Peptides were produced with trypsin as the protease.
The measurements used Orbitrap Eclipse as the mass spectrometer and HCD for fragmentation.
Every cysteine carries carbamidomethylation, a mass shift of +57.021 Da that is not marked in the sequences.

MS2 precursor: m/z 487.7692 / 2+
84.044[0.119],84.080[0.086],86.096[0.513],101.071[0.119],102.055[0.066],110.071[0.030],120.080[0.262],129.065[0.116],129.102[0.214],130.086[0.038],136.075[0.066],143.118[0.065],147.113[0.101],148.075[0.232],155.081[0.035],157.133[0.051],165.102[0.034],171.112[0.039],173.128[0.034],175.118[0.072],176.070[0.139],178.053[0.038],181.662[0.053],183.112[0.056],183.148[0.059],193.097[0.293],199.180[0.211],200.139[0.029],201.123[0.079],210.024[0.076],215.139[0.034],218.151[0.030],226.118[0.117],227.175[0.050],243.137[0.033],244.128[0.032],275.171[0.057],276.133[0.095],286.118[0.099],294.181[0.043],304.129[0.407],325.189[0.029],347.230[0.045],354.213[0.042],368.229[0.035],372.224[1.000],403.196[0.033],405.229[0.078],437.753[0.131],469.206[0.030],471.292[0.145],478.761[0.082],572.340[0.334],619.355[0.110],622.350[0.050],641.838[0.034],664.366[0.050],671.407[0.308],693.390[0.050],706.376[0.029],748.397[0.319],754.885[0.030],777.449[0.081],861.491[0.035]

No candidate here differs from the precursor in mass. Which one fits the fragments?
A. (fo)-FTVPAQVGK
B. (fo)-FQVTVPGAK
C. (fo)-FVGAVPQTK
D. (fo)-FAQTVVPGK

The answer is (fo)-FQVTVPGAK, option B. b and y ions with a match: 2 for A, 10 for B, 4 for C and 2 for D.

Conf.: highly likely, 90%
Assignments: 84.044: Q-NH3 immonium | 84.080: K-NH3 immonium | 101.071: Q immonium | 120.080: F immonium | 129.065: internal-GA | 129.102: y1-H2O | 130.086: y1-NH3 | 147.113: y1 | 148.075: a1 | 155.081: internal-PG | 176.070: b1 | 200.139: y2-H2O | 201.123: y2-NH3 | 218.151: y2 | 226.118: internal-PGA | 275.171: y3 | 276.133: a2 | 286.118: b2-H2O | 304.129: b2 | 325.189: internal-VPGA | 354.213: y4-H2O | 372.224: y4 | 403.196: b3 | 471.292: y5 | 478.761: precursor-H2O^2+ | 572.340: y6 | 671.407: y7